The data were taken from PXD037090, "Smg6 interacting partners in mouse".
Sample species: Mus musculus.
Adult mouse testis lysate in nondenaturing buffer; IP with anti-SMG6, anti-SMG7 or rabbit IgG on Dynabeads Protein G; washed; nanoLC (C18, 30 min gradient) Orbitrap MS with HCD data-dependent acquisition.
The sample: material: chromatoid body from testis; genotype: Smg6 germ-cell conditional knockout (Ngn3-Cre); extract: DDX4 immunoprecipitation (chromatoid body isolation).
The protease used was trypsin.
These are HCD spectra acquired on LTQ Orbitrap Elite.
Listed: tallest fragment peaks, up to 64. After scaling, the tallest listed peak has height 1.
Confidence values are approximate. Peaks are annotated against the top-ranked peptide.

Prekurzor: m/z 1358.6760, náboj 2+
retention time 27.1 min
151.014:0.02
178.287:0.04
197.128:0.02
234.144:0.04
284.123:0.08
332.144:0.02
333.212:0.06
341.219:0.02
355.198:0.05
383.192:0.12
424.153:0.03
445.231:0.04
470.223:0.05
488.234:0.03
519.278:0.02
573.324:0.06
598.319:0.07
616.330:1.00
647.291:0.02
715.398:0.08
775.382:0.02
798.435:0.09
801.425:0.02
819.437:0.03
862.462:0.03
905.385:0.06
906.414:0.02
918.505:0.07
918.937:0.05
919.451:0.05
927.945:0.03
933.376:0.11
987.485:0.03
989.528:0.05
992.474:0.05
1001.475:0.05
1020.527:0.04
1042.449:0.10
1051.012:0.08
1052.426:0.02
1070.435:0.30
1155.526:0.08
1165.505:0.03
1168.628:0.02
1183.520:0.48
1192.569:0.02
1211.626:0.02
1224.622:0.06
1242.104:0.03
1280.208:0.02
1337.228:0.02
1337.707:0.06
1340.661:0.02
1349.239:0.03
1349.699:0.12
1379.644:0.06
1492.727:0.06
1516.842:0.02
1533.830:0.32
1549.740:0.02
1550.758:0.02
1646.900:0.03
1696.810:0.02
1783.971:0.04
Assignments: y2 +SK = 234.144, y3 +V = 333.212, y5 +GE = 519.278, y6 +P = 616.330, y7 +V = 715.398, y8 +F = 862.462, y10 +GT = 1020.527, y12 +GF = 1224.622, y13 +L = 1337.707, y15 +PV = 1533.830, y16 +I = 1646.900, y17 +H = 1783.971, y19^2+ +GH = 989.528, y23^2+ = 1211.626, b3 +YME = 424.153, b8 = 933.376, b9 +H = 1070.435, b10 +I = 1183.520, b12 +PV = 1379.644, b13 +L = 1492.727, b14 +G = 1549.740, b14^2+ = 775.382, b15 +F = 1696.810, b17^2+ +GT = 927.945, b18^2+ +F = 1001.475, b19^2+ +V = 1051.012, b22^2+ +PGE = 1192.569, b23^2+ +V = 1242.104, y4-NH3 = 445.231, y6-H2O = 598.319, b9-H2O = 1052.426, b10-H2O = 1165.505, b17-H2O^2+ = 918.937, b18-H2O^2+ = 992.474, a8 = 905.385, a10 = 1155.526, internal PV = 197.128, internal PGE = 284.123, internal GHH = 332.144, internal VPGE = 383.192, internal PGEVS = 470.223
Putative IDs:
1. YMELSDGHHIPVLGFGTFVPGEVSK (99%)
Mods: none | Molecular formula: C125H186N30O36S | Theoretical neutral mass: 2715.3367 Da | Explained intensity: 81% | Backbone bonds with an ion: 16 of 24 | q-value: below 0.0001 | Protein match: Aldo-keto reductase family 1, member C-like (Akr1cl, Q3UXL1) | Organism: Mus musculus